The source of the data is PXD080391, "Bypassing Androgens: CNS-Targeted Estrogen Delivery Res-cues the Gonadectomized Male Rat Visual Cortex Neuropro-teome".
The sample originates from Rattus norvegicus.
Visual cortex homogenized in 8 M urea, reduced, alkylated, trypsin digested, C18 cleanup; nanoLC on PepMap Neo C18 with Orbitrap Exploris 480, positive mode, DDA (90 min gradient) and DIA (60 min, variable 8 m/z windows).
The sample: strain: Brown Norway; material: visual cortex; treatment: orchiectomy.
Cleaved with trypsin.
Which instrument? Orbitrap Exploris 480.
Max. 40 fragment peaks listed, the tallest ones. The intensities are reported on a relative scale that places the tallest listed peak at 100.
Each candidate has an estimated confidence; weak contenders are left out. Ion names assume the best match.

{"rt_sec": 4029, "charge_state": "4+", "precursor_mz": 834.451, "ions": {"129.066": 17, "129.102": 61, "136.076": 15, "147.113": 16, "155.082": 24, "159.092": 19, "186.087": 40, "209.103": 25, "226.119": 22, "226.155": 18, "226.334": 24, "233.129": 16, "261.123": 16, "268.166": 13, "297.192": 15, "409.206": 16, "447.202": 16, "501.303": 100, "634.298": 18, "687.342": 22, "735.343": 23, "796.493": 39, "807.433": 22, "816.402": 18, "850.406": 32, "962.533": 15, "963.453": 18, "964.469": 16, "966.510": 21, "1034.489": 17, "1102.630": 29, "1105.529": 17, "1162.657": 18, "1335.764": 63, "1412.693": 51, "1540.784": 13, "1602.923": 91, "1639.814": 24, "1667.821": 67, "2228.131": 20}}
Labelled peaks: 147.113 [y1 +K], 501.303 [y5], 796.493 [y8 +PVV], 1335.764 [y13], 1602.923 [y16 +PGL], 186.087 [b2 +GQ], 129.102 [y1-18], 226.119 [int. GPA], 268.166 [int. PAV]
Candidates:
  GQGPAVQEPLKDQGPMVPGLPKDQAPVVPGSLK | 60%
Precursor neutral mass: 3333.775 Da
Likely co-fragmented peptide: HAYYVTVEAAPYWLQKPQSHLYGPGETAR, 4+, precursor 833.92. Ions: 209.103 [b2], 634.298 [b5], 687.342 [y7], 735.343 [b6], 850.406 [y8], 963.453 [b8], 1034.489 [b9], 1105.529 [b10], 1412.693 [y13], 1540.784 [y14], 2228.131 [y19]